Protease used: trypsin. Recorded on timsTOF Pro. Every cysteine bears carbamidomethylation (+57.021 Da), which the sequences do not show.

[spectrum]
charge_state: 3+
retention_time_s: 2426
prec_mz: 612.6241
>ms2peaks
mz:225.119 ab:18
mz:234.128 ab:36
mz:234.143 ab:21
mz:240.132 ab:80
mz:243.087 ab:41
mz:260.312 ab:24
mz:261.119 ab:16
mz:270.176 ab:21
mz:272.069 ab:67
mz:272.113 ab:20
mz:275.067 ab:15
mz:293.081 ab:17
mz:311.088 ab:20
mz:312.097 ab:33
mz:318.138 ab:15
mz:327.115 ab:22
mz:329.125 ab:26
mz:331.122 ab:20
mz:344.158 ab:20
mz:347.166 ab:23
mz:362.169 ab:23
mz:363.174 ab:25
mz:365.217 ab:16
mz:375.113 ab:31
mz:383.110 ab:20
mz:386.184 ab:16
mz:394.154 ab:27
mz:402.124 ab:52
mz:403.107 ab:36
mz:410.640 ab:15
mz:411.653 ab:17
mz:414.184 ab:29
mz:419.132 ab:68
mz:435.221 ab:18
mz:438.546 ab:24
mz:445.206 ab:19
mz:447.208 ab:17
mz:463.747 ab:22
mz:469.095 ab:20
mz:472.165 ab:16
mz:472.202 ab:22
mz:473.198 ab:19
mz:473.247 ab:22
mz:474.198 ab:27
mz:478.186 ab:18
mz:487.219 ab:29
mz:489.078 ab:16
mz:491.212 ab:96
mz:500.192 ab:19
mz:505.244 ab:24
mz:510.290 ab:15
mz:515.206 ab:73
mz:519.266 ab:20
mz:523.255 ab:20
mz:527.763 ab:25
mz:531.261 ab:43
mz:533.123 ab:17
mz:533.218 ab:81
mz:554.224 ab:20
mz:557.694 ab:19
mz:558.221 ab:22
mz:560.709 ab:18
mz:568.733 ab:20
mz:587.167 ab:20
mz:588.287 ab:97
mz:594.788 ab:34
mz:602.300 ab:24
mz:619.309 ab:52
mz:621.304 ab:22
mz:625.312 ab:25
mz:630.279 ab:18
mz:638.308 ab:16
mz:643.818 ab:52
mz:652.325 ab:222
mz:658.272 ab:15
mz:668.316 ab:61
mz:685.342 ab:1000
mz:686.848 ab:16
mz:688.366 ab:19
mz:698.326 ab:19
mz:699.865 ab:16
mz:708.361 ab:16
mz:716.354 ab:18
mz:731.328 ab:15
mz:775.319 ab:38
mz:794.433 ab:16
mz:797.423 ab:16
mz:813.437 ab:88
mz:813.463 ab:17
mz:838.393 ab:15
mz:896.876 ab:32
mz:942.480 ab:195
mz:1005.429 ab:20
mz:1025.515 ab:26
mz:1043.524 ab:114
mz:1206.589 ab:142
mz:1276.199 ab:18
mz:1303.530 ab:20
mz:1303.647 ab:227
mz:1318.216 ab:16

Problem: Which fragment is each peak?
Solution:
y5+ 588.287
y6+ +P 685.342
y7+ +K 813.437
y8+ +E 942.480
y9+ +T 1043.524
y10+ +Y 1206.589
y11+ +P 1303.647
y11++ 652.325
b4+ 533.218
y6-NH3+ 668.316
y9-H2O+ 1025.515
y10-H2O++ 594.788
y12-H2O++ 699.865
b2-NH3+ 272.069
b3-H2O+ 402.124
b3-NH3+ 403.107
b4-H2O+ 515.206
b6-H2O+ 775.319
int. PYT-H2O 344.158
int. PYT 362.169
int. PYTE 491.212
int. MLPY 505.244
int. PYTEK 619.309
int. PYTEKP 716.354

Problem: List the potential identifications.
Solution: QCMLPYTEKPGVCPR (0.99)